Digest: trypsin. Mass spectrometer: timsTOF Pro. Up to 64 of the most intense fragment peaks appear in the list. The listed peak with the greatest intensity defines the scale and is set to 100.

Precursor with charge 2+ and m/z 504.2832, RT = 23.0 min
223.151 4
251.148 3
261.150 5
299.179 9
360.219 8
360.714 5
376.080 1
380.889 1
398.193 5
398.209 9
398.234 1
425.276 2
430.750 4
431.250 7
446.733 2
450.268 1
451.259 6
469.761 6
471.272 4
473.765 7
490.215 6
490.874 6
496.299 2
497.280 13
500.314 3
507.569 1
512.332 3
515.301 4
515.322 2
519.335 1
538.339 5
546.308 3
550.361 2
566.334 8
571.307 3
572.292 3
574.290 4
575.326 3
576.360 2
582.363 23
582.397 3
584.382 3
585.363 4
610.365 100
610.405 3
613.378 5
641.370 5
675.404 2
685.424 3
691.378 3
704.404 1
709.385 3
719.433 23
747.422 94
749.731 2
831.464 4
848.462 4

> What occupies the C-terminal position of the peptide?
E = glutamate.

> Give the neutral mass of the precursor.
Subtract 1.00728 from the m/z and multiply the result by 2: 1006.552 Da.

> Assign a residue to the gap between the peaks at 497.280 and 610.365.
It works out to 113.085, which fits leucine or isoleucine (L/I) (residue mass 113.084).

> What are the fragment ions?
709.385	y6
299.179	b3
497.280	b5
610.365	b6
747.422	b7
691.378	y6-H2O
848.462	y7-NH3
719.433	a7
251.148	internal LH

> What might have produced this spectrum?
* AARPTLHLE: fairly high, 95%